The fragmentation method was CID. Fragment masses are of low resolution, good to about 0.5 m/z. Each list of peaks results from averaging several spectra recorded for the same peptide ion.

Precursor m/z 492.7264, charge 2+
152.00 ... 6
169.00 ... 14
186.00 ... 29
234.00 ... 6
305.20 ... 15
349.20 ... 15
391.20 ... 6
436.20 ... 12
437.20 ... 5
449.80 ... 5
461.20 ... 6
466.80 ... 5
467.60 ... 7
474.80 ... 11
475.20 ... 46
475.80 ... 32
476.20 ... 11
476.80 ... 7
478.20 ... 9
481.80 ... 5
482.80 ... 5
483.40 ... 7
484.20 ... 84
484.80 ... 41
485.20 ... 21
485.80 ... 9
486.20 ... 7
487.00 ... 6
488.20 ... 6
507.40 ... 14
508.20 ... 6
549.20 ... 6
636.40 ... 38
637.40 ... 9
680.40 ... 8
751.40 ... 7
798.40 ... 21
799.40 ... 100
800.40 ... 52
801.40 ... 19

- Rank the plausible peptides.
  GQYEAMASK
Assignment confidence: 99%

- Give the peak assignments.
  799.40 y7; 484.20 precursor-H2O++; 800.40 y7 iso1; 636.40 y6; 186.00 b2; 349.20 b3; 305.20 y3; 169.00 b2-NH3; 507.40 y5; 436.20 y4; 637.40 y6 iso1; 478.20 b4; 680.40 b6; 751.40 b7; 461.20 b4-NH3; 549.20 b5; 508.20 y5 iso1; 234.00 y2; 437.20 y4 iso1

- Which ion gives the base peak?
  The ion at m/z 799.40 is y7, corresponding to the last 7 residues (YEAMASK), charge 1+.

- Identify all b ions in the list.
  b2, b3, b4, b5, b6 and b7.